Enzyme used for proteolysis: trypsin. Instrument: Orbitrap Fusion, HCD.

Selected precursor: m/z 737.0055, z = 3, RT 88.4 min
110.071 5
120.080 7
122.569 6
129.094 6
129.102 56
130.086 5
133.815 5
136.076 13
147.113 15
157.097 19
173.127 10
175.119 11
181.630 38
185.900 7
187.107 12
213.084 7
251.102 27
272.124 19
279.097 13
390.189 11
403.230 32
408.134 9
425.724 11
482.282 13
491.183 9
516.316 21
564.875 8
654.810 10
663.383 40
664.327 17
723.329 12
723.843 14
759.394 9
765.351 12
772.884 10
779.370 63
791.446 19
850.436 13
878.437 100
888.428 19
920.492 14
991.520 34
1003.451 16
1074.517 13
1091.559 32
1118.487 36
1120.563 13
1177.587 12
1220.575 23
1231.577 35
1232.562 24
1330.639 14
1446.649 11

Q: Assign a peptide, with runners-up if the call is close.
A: GVDYETVDVLDDEYNHGLR 99%

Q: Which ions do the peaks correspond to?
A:
175.119 → y1
482.282 → y4
759.394 → y6
888.428 → y7
1003.451 → y8
1118.487 → y9
1231.577 → y10
1330.639 → y11
723.329 → y12++
772.884 → y13++
157.097 → b2
272.124 → b3
129.102 → a2
110.071 → immonium H
136.076 → immonium Y